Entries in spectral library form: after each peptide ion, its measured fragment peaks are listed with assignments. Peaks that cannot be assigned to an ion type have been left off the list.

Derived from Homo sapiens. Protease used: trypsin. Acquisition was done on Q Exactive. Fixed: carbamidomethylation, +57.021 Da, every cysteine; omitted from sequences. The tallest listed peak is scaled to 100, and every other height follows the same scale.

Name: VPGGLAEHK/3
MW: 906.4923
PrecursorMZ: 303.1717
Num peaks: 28
102.0554 11 E immonium
110.0716 100 H immonium
127.0867 17 int. PG-CO
129.1023 23 y1-H2O
130.0863 22 y1-NH3
143.1178 17 int. GL-CO
147.1127 20 y1
155.0814 25 int. PG
171.1127 5 int. GL
201.0869 5 int. AE
212.1028 45 int. PGG
228.1342 11 int. GGL
249.0979 17 int. EH-H2O
266.1609 32 y2-H2O
267.1085 21 int. EH
270.1483 5 y8^3+
284.1715 48 y2
299.1712 9 y5^2+
320.1350 6 int. AEH-H2O
325.1868 17 int. PGGL
338.1457 13 int. AEH
395.2036 16 y3-H2O
396.2272 5 int. PGGLA
413.2141 9 y3
466.2404 5 y4-H2O
484.2513 27 y4
654.3571 5 y6
711.3777 21 y7
How sure: very high, 99%